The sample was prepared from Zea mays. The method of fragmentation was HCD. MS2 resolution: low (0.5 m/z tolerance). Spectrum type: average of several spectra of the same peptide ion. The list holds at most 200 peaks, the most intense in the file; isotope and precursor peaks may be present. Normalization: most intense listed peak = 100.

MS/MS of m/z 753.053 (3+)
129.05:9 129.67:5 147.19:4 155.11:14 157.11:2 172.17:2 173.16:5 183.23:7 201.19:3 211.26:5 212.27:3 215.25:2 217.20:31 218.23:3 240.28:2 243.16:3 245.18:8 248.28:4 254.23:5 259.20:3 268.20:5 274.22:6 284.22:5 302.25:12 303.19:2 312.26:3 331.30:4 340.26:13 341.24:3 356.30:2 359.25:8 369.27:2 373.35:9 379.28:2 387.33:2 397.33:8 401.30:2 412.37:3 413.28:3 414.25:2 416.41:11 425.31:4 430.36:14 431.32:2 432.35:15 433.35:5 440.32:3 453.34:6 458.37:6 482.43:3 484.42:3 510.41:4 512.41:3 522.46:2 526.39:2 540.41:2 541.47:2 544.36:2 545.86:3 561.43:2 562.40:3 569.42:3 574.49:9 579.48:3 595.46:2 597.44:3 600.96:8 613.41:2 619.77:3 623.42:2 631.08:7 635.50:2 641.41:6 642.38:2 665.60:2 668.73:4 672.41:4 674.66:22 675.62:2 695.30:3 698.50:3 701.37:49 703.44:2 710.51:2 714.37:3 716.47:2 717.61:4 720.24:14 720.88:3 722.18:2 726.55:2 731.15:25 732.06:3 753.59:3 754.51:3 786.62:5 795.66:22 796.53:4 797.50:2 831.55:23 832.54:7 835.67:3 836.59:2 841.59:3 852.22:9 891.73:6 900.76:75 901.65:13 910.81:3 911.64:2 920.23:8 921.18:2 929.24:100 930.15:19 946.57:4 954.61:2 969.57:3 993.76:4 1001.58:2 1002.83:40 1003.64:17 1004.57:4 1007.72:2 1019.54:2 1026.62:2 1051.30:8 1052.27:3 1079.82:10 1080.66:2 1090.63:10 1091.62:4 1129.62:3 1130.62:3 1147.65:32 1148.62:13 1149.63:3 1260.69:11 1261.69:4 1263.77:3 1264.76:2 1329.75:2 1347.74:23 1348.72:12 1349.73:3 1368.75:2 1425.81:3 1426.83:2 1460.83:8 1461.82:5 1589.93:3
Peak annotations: y1 147.19, b2 157.11, y2 248.28, b3 254.23, y6++ 359.25, a4 373.35, b4 401.30, y8++ 416.41, a5 430.36, y4 432.35, y4 M+1 433.35, b5-H2O 440.32, b5 458.37, y5-NH3 544.36, y11++ 545.86, y5 561.43, y12++ 574.49, y14++ 674.66, y21+++ 701.37, y22+++ 720.24, y15++ 731.15, y16++ 795.66, y8 831.55, y8 M+1 832.54, y17++ 852.22, y18++ 900.76, y19-H2O++ 920.23, y19++ 929.24, y9 946.57, y20++ 1002.83, y22++ 1079.82, y11 1090.63, y11 M+1 1091.62, y12 1147.65, y12 M+1 1148.62, y13 1260.69, y13 M+1 1261.69, y14 1347.74, y14 M+1 1348.72, b15 1426.83, y15 1460.83, y15 M+1 1461.82, y16 1589.93
Hits: {"VGPFGPLEISLGSGDGGREPSTK": "99%"}
PTMs: none | Molecular formula: C98H157N27O34 | Order taken from the database: S13-G14, P20-S21